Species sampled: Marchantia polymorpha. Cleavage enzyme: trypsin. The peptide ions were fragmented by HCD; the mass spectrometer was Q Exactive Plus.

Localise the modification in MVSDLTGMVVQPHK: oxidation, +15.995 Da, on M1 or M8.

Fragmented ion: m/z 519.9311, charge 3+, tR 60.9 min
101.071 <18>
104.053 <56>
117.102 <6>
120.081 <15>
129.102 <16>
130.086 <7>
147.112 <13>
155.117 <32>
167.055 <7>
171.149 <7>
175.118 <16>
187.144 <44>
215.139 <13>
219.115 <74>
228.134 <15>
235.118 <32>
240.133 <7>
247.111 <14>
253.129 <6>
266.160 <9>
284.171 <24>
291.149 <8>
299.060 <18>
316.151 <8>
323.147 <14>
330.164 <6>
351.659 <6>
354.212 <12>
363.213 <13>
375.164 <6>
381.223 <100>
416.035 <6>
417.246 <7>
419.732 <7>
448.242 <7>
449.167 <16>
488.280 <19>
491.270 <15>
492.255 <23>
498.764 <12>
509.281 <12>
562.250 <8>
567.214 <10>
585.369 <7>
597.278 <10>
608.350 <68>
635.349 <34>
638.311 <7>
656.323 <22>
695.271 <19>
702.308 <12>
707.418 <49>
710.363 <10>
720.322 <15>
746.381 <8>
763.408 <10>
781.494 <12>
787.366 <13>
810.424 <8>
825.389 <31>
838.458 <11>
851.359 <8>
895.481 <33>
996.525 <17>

Compatible with b4 at 449.167, y8 at 895.481 and y9 at 996.525: M1. Not compatible: M8. The modification is located at M1, i.e. M(+15.99)VSDLTGMVVQPHK.

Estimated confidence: 99%
Fragment assignments: Q immonium 101.071; M immonium 104.053; y1-H2O 129.102; y1-NH3 130.086; y1 147.112; LT-CO internal 187.144; LT internal 215.139; a2 219.115; VQ internal 228.134; PH internal 235.118; b2 247.111; y2-H2O 266.160; y2 284.171; SDL internal 316.151; DLT internal 330.164; y6^2+ 354.212; y3-H2O 363.213; y3 381.223; y7^2+ 419.732; y8^2+ 448.242; b4 449.167; y4-H2O 491.270; y4-NH3 492.255; y9^2+ 498.764; y4 509.281; b5 562.250; y5 608.350; b7-CH4SO 656.323; b7-H2O 702.308; y6 707.418; b7 720.322; b8-CH4SO 787.366; y7 838.458; b8 851.359; y8 895.481; y9 996.525
Probably mixed in: DNHEAQVQFALER (3+, m/z 519.59): y1 175.118; y3 417.246; y4 488.280; b5 567.214; y5 635.349; b6 695.271; y6 763.408